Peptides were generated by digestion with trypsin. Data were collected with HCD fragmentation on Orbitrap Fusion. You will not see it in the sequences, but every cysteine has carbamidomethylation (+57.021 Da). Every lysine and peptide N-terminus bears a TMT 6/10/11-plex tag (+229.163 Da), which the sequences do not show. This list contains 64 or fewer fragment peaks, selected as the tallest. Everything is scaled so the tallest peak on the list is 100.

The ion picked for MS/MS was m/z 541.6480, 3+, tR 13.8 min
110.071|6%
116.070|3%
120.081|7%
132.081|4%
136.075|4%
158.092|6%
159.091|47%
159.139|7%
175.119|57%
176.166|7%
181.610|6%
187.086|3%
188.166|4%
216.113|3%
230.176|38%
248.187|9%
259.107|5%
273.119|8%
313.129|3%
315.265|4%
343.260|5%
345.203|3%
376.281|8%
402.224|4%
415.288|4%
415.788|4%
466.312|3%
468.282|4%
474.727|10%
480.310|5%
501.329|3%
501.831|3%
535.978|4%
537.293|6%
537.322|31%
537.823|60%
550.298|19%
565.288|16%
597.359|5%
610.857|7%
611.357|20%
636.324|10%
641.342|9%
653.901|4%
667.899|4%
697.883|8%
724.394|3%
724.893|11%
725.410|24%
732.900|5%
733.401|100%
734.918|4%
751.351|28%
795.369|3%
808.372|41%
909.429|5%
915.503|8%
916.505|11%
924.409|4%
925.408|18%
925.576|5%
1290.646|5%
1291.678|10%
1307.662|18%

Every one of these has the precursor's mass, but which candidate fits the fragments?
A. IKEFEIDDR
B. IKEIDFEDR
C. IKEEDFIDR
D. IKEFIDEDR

Which one? C, IKEEDFIDR.

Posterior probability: 0.95
Peak labels: [(120.081, "immonium F"), (158.092, "y1-NH3"), (175.119, "y1"), (273.119, "y2-NH3"), (315.265, "a1"), (343.260, "b1"), (415.288, "b3++"), (535.978, "precursor-NH3+++"), (537.322, "b5++"), (550.298, "y4"), (610.857, "b6++"), (724.893, "b8++")]